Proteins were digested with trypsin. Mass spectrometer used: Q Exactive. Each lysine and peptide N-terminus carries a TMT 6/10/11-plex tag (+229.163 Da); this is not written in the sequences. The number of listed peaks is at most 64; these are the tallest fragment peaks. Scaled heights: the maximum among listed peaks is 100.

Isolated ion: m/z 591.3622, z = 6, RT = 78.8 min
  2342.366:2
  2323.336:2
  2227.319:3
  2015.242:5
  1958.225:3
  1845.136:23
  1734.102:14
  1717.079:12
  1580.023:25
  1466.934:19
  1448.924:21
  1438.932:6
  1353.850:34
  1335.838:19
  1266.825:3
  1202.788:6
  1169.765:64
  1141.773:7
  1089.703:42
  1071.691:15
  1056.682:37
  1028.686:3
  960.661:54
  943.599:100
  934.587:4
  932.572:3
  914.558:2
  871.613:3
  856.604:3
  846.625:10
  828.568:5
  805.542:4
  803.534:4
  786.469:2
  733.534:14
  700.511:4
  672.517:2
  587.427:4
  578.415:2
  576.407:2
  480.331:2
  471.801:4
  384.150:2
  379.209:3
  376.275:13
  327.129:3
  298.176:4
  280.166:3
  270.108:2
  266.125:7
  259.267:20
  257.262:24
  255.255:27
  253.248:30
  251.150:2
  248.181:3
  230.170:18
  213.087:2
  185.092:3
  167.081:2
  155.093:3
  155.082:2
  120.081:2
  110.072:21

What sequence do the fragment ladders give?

With m/z 591.3622 and charge 6+, the precursor has a neutral mass of 3542.130 Da.

In the y series, reading runs from the C-terminus and begins at water plus a proton (19.018):
y1 376.275: +357.257 = K(+229.16)
y2 733.534: +357.259 = K(+229.16)
y3 846.625: +113.091 = L/I
y4 960.661: +114.036 = N
y5 1089.703: +129.042 = E
y6 1202.788: +113.085 = L/I
Taking the last y ion from MH+ leaves 2340.35 = a gap, left open

b series | from N-terminus | start H+ (1.007):
b1 587.427: +586.420 = K(+229.16) with the terminal +229.16
b2 700.511: +113.084 = L/I
b3 828.568: +128.057 = Q
b4 943.599: +115.031 = D
b5 1056.682: +113.083 = L/I
b6 1169.765: +113.083 = L/I
b7 1266.825: +97.060 = P
b8 1353.850: +87.025 = S
b9 1466.934: +113.084 = L/I
b10 1580.023: +113.089 = L/I
b11 1717.079: +137.056 = H
b12 1845.136: +128.057 = Q
b13 1958.225: +113.089 = L/I
b14 2015.242: +57.017 = G
b16 2227.319: +212.077 = possibly D + P (order not shown)

Across the two ladders, b 2227.319 to the complement of y 1202.788: 114.04 = N

Partial sequence: KLQDLLPSLLHQLG(212.077 Da)NLENLKK. I and L are not distinguished.

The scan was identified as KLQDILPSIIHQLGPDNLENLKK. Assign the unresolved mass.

Gap 212.077 -> PD (212.080)
The peptide's calculated mass is 3542.137 Da.

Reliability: high
Peak labels:
y1: 376.275
y2: 733.534
y3: 846.625
y4: 960.661
y5: 1089.703
y6: 1202.788
b1: 587.427
b2: 700.511
b3: 828.568
b4: 943.599
b5: 1056.682
b6: 1169.765
b7: 1266.825
b8: 1353.850
b9: 1466.934
b10: 1580.023
b11: 1717.079
b12: 1845.136
b13: 1958.225
b14: 2015.242
b16: 2227.319
y5-H2O: 1071.691
b8-H2O: 1335.838
b9-H2O: 1448.924
b12-NH3++: 914.558
b17-H2O: 2323.336
a2: 672.517
a5: 1028.686
a6: 1141.773
a9: 1438.932
GP internal: 155.082
PS-H2O internal: 167.081
PS internal: 185.092
PD internal: 213.087
IH internal: 251.150
HQ internal: 266.125
GPD internal: 270.108
LPS-H2O internal: 280.166
LPS internal: 298.176
PDN internal: 327.129
IHQ internal: 379.209
GPDN internal: 384.150
imm. H: 110.072
tag ion: 230.170